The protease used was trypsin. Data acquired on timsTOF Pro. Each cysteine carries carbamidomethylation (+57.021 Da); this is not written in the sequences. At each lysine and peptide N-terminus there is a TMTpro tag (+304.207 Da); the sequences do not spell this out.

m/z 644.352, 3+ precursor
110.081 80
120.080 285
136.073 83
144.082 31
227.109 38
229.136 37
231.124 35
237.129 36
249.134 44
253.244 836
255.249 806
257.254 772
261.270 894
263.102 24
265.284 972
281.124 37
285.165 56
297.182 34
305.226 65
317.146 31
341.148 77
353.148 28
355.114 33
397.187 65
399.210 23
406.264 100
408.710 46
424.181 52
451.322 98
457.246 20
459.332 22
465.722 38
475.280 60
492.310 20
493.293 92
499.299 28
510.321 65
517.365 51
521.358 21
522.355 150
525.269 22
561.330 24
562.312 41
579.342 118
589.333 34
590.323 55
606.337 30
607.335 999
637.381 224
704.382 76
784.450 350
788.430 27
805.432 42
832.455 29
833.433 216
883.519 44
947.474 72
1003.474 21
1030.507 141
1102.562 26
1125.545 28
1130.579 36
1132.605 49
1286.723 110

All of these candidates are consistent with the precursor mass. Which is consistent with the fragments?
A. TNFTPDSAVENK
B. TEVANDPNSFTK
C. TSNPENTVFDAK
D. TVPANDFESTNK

TSNPENTVFDAK, choice C. Matches among the b and y ions: 2 for A, 2 for B, 11 for C and 2 for D.

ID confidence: 0.99
Annotated peaks: 451.32 (y1 +K), 522.36 (y2 +A), 637.38 (y3 +D), 784.45 (y4 +F), 883.52 (y5 +V), 406.26 (b1 +T), 493.29 (b2 +S), 607.34 (b3 +N), 704.38 (b4 +P), 833.43 (b5 +E), 947.47 (b6 +N), 475.28 (b2-H2O), 1030.51 (b7-H2O), 579.34 (a3), 805.43 (a5), 120.08 (imm. F)